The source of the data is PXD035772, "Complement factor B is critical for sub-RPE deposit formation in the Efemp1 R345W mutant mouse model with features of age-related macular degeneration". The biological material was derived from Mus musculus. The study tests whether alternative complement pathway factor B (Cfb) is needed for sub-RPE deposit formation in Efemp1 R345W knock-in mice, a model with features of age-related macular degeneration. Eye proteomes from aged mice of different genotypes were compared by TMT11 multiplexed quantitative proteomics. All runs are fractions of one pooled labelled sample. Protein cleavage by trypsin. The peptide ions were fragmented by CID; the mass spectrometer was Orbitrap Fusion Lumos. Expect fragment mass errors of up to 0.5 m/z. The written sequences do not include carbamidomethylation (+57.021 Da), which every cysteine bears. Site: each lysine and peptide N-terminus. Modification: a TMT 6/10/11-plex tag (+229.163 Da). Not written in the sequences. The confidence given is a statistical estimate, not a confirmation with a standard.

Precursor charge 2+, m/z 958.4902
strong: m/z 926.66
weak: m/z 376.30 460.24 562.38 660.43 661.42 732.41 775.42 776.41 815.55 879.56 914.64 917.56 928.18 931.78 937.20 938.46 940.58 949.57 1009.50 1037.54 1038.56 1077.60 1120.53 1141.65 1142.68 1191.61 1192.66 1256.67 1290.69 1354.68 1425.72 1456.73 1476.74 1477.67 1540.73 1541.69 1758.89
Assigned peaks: 376.30 y1 +K | 562.38 y3 +AD | 1141.65 y8 | 460.24 b2 +TE | 660.43 b4 +AE | 775.42 b5 +D | 938.46 b6 +Y | 1037.54 b7 +V | 1354.68 b10 +M[Oxidation]AV | 1425.72 b11 +A | 1540.73 b12 +D | 949.57 prec-H2O++ | 776.41 b5 13C | 1038.56 b7 13C | 1142.68 y8 13C | 1541.69 b12 13C
ID: TEAEDYVM[Oxidation]AVADK
Estimated confidence: secure
Mods: oxidation on M8 | Theoretical neutral mass: 1914.9650 Da | Precursor error: +0.4 ppm | Share of listed intensity explained: 26% | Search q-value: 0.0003 | Protein match: Microtubule-associated protein 1B (Map1b, P14873)